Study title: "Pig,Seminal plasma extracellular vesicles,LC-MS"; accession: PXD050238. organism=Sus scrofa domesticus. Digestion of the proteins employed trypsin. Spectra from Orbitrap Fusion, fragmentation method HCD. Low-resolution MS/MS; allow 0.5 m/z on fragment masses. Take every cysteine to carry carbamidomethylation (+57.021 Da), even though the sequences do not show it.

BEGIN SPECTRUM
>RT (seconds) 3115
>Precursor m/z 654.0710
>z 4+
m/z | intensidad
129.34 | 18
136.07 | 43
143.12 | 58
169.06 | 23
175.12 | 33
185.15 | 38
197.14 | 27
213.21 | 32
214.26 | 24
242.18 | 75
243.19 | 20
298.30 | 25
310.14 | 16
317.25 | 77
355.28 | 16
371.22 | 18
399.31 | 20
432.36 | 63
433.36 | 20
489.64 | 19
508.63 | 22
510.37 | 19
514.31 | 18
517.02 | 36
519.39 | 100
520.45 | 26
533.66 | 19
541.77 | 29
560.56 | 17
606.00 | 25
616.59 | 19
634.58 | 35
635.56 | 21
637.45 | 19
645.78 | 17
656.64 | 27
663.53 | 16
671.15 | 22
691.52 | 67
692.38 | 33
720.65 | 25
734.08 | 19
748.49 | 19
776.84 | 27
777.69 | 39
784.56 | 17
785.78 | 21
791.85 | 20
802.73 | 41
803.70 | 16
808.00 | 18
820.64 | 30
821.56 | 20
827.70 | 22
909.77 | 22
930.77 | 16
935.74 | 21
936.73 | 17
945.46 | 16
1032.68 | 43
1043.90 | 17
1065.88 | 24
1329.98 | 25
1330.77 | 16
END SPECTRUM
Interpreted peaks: 175.12 is y1+ | 317.25 is y3+ | 432.36 is y4+ | 519.39 is y5+ | 634.58 is y6+ | 820.64 is y8+ | 935.74 is y9+ | 1032.68 is y10+ | 517.02 is y10++ | 734.08 is y14++ | 909.77 is y17++ | 143.12 is b2+ | 242.18 is b3+ | 355.28 is b4+ | 560.56 is b16+++ | 656.64 is y13-H2O++ | 691.52 is y7+ or b13++ | 791.85 is b15++ or y22+++ | 433.36 is y4+ M+1 | 520.45 is y5+ M+1 | 821.56 is y8+ M+1
Ranked matches:
1) AAVLQELATHLHPAEPDEGDSDAAR [near certain, 99%]
Theoretical neutral mass: 2612.2467 Da
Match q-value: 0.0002
Source protein: LRAT domain containing 2 (LRATD2, A0A4X1SY15)
Position in protein: 265-289
Stretches of unproven order: Q5-A8, T9-L11, H12-E15, E18-G19